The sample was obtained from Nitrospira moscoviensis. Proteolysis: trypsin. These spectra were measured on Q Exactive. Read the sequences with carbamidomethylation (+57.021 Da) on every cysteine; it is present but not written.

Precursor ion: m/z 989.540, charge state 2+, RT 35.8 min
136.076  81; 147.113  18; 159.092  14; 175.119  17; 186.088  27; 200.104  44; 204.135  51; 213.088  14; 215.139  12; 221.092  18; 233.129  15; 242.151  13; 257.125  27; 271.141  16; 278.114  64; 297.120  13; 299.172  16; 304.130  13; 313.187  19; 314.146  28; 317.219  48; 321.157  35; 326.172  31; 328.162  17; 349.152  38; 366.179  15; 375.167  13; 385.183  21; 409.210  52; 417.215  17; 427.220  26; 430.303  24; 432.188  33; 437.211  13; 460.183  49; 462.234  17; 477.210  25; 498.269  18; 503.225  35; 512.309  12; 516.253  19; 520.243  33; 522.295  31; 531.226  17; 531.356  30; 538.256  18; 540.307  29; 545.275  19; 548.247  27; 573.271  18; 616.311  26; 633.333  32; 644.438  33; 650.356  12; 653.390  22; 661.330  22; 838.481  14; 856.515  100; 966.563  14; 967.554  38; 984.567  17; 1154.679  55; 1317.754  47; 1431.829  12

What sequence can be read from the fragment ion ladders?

Neutral mass 1977.065 Da (precursor m/z 989.540, 2+).

Take water plus a proton (19.018) as the start and read the y series from the C-terminus:
y1 147.113: +128.095 = K
y2 204.135: +57.022 = G
y3 317.219: +113.084 = L/I
y4 430.303: +113.084 = L/I
y5 531.356: +101.053 = T
y6 644.438: +113.082 = L/I
y8 856.515: +212.077 = possibly D + P (order not shown)
y9 984.567: +128.052 = Q
y11 1154.679: +170.112 = possibly A + V, or G + L/I (order not shown)
y12 1317.754: +163.075 = Y
Delta (MH+ - last y): 660.32 = an open gap

Start at 1.007 (a proton) and follow the b series from the N-terminus:
b2 221.092: +220.085 = possibly G + Y (order not shown)
b3 278.114: +57.022 = G
b4 349.152: +71.038 = A
b5 477.210: +128.058 = Q
b6 548.247: +71.037 = A
b7 661.330: +113.083 = L/I

That gives <gap 220.085>GAQALY<gap 170.112>Q<gap 212.077>LTLLGK; these steps do not settle the rest. L stands for leucine or isoleucine, which have the same mass.

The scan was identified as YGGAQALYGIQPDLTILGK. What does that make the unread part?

YG weighs 220.085, for the gap of 220.085.
GI weighs 170.106, for the gap of 170.112.
PD weighs 212.080, for the gap of 212.077.
Its calculated mass is 1977.057 Da, and the precursor gives 1977.065.

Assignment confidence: confident, 99%
Fragment annotation: 147.11 y1, 204.14 y2, 317.22 y3, 430.30 y4, 531.36 y5, 644.44 y6, 856.52 y8, 984.57 y9, 1154.68 y11, 1317.75 y12, 221.09 b2, 278.11 b3, 349.15 b4, 477.21 b5, 548.25 b6, 661.33 b7, 966.56 y9-H2O, 967.55 y9-NH3, 460.18 b5-NH3, 531.23 b6-NH3, 321.16 a4, 633.33 a7, 186.09 int(GGA), 200.10 int(AQ), 213.09 int(PD), 215.14 int(LT), 242.15 int(IQ), 257.13 int(GAQ), 271.14 int(AQA), 299.17 int(GIQ), 313.19 int(QAL), 314.15 int(GGAQ), 326.17 int(PDL), 328.16 int(GAQA), 427.22 int(PDLT), 462.23 int(YGIQ), 540.31 int(PDLTI), 653.39 int(PDLTIL), 136.08 immonium Y